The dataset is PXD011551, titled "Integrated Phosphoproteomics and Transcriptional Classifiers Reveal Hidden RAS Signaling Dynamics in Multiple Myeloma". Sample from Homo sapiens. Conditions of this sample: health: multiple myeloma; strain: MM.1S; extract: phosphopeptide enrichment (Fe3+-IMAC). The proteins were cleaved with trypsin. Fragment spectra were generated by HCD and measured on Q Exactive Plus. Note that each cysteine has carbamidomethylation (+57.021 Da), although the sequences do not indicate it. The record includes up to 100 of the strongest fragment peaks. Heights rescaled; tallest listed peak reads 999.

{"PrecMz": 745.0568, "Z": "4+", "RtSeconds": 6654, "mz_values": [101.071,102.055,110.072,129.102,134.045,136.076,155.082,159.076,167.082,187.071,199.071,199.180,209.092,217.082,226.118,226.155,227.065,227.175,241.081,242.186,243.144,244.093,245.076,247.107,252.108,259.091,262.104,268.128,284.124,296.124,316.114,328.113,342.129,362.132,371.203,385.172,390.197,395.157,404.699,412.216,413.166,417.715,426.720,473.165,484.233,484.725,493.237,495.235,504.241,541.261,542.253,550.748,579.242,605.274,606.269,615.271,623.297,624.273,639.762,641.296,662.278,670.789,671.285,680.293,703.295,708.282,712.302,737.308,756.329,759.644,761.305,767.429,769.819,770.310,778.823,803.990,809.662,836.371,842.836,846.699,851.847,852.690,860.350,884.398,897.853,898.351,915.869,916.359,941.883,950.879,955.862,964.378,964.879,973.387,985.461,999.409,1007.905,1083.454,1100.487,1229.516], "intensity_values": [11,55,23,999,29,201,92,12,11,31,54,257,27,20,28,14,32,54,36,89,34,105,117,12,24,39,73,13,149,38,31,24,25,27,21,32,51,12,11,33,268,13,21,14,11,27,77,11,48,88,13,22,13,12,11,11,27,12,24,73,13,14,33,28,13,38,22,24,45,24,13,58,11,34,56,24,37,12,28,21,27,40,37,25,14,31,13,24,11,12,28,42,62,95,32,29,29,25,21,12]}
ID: LLKPGEEPS(+79.97)EYT(+79.97)DEEDTKDHNKQD (0.90); else LLKPGEEPSEY(+79.97)T(+79.97)DEEDTKDHNKQD (0.05)
These differ only in where the modification sits.
Modifications: phosphorylation on S9 and phosphorylation on T12
Molecular formula: C118H183N31O55P2
Calculated monoisotopic mass: 2976.1951 Da
Mass error: +1.0 ppm
Backbone bonds with an ion: 12 of 23
Protein match: Membrane-associated progesterone receptor component 2 (PGRMC2, O15173)
Protein positions: 200-223
Species: Homo sapiens
Stretches of unproven order: K3-E7, P8-T12, D13-E14, T17-K18
Marked peaks (top candidate): Imm-Q at 101.071; Imm-E at 102.055; Imm-H at 110.072; y1 at 134.045; Imm-Y at 136.076; a2 at 199.180; b2 at 227.175; y2-H2O at 244.093; y2-NH3 at 245.076; y2 at 262.104; PGE internal at 284.124; GEE internal at 316.114; NKQ internal at 371.203; y3 at 390.197; KPGE internal at 412.216; PGEE internal at 413.166; y8-H2O(2+) at 484.233; y8-NH3(2+) at 484.725; y8(2+) at 493.237; y4 at 504.241; y9(2+) at 550.748; y10-H2O(2+) at 606.269; y10(2+) at 615.271; y5-H2O at 623.297; y5-NH3 at 624.273; y5 at 641.296; y11-H2O(2+) at 670.789; y11-NH3(2+) at 671.285; y12(2+) at 737.308; y6 at 756.329; b7 at 767.429; y13-H3PO4(2+) at 778.823; y14-H3PO4(2+) at 860.350; y8 at 985.461; y9-NH3 at 1083.454; y9 at 1100.487; y10 at 1229.516